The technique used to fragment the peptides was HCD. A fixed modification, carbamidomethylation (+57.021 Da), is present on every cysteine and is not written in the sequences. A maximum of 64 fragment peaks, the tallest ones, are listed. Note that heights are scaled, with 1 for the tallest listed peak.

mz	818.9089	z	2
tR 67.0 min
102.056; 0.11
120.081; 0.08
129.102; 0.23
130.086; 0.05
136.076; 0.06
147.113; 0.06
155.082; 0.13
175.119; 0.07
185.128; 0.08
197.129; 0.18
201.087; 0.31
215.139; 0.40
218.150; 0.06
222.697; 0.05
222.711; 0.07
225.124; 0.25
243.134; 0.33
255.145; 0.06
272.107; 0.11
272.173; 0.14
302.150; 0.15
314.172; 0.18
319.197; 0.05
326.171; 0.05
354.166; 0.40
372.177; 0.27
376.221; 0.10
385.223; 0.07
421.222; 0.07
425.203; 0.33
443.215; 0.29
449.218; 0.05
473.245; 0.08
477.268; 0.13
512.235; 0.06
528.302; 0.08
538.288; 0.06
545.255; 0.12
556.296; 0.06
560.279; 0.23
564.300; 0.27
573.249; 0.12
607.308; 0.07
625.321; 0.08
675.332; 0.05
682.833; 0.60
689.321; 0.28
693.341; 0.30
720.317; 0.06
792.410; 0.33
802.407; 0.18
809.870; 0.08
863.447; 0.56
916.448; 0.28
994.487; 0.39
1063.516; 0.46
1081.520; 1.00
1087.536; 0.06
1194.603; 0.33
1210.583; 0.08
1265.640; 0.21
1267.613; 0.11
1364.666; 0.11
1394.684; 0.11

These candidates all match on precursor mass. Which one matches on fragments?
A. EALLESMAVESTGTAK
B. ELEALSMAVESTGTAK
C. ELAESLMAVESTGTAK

Candidate B: ELEALSMAVESTGTAK. Matching b and y ions: 15 for A, 18 for B and 15 for C.

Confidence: 99%
Fragment matches:
a1	102.056
y1-H2O	129.102
y1-NH3	130.086
y1	147.113
int AL	185.128
int EA	201.087
a2	215.139
y2	218.150
b2-H2O	225.124
b2	243.134
int LEA	314.172
y3	319.197
b3-H2O	354.166
b3	372.177
y4	376.221
b4-H2O	425.203
b4	443.215
y5	477.268
a5	528.302
b5-H2O	538.288
b5	556.296
y6	564.300
b6-H2O	625.321
y7-H2O	675.332
y7	693.341
y8	792.410
y9	863.447
y10	994.487
y11-H2O	1063.516
y11	1081.520
y12	1194.603
y13	1265.640
y14	1394.684